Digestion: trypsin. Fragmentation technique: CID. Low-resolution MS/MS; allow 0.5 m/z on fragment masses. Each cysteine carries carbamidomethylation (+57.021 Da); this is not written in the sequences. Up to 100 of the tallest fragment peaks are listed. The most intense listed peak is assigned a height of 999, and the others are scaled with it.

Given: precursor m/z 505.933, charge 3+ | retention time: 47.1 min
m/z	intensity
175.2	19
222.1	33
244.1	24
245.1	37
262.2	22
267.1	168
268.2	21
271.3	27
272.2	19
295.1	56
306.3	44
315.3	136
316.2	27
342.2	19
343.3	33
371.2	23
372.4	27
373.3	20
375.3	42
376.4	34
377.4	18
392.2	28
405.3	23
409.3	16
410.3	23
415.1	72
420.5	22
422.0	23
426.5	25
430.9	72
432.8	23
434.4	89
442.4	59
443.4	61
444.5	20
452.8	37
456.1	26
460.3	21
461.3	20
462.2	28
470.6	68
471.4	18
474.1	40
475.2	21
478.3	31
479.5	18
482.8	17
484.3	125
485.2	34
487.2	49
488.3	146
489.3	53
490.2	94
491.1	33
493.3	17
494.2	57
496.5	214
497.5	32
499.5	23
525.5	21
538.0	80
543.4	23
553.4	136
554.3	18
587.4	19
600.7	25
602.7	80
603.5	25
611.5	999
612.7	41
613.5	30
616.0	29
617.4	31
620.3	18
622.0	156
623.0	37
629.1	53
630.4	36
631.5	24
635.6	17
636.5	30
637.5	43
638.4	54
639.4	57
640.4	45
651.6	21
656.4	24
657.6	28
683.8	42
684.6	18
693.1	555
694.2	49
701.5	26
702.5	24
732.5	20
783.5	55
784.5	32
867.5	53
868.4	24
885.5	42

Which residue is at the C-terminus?
Lysine (K)

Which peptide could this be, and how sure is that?
MYFVDKDKLTQK (0.99)

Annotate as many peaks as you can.
y(10)^2 at 611.5 | y(11)^2 at 693.1 | a(2) at 267.1 | y(8)^2 at 488.3 | y(9)^2 at 538.0 | y(10)-H2O^2 or y(10)-NH3^2 at 602.7 | b(2) at 295.1 | y(5) at 617.4 | b(5) at 656.4

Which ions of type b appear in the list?
b2 and b5.

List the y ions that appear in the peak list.
y5, y8, y9, y10 and y11.